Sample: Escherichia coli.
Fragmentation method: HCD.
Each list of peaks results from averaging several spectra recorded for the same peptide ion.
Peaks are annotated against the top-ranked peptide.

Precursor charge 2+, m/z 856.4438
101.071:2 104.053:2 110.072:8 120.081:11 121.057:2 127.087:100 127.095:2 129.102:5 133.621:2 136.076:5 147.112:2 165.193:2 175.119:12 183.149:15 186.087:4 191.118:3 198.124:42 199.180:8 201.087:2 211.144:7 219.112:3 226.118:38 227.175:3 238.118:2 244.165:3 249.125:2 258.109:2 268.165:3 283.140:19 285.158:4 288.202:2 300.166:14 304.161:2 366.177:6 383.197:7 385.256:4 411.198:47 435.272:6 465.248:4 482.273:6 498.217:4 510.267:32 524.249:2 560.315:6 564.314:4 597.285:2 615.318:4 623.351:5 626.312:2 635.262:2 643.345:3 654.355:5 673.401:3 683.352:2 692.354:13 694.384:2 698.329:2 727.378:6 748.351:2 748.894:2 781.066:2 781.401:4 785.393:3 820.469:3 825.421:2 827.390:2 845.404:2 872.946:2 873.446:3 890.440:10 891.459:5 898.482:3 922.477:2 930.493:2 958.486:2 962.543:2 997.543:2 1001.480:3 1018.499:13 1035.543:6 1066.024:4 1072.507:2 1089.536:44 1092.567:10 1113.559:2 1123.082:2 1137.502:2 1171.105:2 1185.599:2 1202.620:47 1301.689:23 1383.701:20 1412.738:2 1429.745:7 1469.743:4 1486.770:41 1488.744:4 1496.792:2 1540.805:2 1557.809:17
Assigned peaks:
175.119  y1
288.202  y2
435.272  y3
564.314  y4
727.378  y5
890.440  y6
1018.499  y7
1089.536  y8
1202.620  y9
1301.689  y10
1429.745  y11
1486.770  y12
1557.809  y13
226.118  b2
283.140  b3
411.198  b4
510.267  b5
623.351  b6
694.384  b7
1001.480  y7-NH3
1072.507  y8-NH3
1185.599  y9-NH3
1469.743  y12-NH3
127.087  a1
198.124  a2
383.197  a4
482.273  a5
186.087  int. GQ
285.158  int. GQV
101.071  Imm-Q
120.081  Imm-F
136.076  Imm-Y
Top hit: (+57.02)-PAGQVIAQYYEFLR
Assignment confidence: confident
Not ruled out: none
Formula: C80H118N20O22
Theoretical neutral mass: 1710.8730 Da
Share of listed intensity explained: 69%
Bonds covered: 13 of 13